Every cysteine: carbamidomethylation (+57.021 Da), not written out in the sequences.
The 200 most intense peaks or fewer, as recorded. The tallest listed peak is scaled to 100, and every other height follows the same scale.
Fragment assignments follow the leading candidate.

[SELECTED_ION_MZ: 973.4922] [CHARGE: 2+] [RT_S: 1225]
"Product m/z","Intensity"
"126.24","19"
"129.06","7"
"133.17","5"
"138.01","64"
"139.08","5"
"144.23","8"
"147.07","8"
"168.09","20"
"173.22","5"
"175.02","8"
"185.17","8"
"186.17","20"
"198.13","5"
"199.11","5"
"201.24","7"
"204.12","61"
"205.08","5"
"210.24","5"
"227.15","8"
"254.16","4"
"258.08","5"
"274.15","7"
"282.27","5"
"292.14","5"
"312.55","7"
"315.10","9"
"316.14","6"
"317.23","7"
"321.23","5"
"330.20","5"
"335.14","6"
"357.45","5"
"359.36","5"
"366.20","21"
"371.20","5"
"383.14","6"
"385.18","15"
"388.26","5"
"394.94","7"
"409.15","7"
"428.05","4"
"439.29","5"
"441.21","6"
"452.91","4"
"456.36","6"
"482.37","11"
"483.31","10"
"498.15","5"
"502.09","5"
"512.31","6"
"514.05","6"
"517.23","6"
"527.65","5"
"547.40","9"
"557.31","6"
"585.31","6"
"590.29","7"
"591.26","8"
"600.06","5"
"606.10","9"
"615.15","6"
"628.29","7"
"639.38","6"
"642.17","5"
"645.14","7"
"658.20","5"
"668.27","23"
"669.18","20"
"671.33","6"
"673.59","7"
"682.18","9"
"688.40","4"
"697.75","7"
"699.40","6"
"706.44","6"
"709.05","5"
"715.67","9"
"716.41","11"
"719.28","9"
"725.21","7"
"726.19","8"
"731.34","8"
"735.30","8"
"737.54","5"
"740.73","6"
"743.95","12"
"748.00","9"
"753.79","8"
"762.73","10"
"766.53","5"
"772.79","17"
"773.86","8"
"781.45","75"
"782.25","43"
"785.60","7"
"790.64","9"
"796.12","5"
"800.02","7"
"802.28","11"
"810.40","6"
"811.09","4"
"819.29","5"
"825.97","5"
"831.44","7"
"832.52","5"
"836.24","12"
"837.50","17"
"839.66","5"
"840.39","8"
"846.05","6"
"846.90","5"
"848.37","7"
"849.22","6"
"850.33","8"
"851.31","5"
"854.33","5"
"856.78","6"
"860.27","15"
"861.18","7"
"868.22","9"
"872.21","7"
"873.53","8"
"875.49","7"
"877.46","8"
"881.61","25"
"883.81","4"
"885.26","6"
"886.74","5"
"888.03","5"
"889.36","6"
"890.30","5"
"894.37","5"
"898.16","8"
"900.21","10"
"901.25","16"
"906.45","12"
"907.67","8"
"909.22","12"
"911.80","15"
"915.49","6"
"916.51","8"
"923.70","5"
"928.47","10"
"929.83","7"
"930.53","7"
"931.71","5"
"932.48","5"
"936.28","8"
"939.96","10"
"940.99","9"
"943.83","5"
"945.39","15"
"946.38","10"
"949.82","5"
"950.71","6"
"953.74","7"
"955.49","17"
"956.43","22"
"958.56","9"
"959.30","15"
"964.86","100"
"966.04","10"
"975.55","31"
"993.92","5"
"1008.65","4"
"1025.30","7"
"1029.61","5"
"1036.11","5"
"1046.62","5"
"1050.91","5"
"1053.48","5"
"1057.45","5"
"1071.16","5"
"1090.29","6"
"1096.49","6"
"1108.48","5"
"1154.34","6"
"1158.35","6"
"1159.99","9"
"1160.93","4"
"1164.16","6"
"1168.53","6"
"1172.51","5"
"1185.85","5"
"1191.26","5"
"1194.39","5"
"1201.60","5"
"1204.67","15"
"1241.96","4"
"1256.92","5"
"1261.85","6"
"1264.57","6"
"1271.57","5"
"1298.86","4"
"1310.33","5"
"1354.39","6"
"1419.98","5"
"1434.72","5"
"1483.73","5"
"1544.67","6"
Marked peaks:
| m/z | ion |
|---|---|
| 175.02 | y1 +R |
| 482.37 | y4 +PLP |
| 837.50 | y8 |
| 1053.48 | y10 +SE |
| 881.61 | y18(2+) |
| 185.17 | b2 +SP |
| 668.27 | b7 |
| 725.21 | b8 +G |
| 1204.67 | y12-NH3 |
| 385.18 | b4 or y3 |
| 781.45 | y16(2+) or b17(2+) |
| 964.86 | p-H2O(2+) |
Match: SPAEPEGGPASEGAARPLPR (strong)
PTMs: none
Molecular formula: C82H132N26O29
Monoisotopic mass: 1944.9654 Da
Mass error: +2.3 ppm
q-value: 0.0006
Protein: Macrophage colony-stimulating factor 1 (CSF1, P09603)
Position in protein: 451-470

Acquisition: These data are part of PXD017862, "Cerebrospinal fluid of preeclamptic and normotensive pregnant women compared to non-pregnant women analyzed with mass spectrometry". The sample was sourced from Homo sapiens. The sample: material: cerebrospinal fluid. The digesting enzyme was trypsin. The experiment used Orbitrap Fusion Lumos as its mass spectrometer. Expect fragment mass errors of up to 0.5 m/z.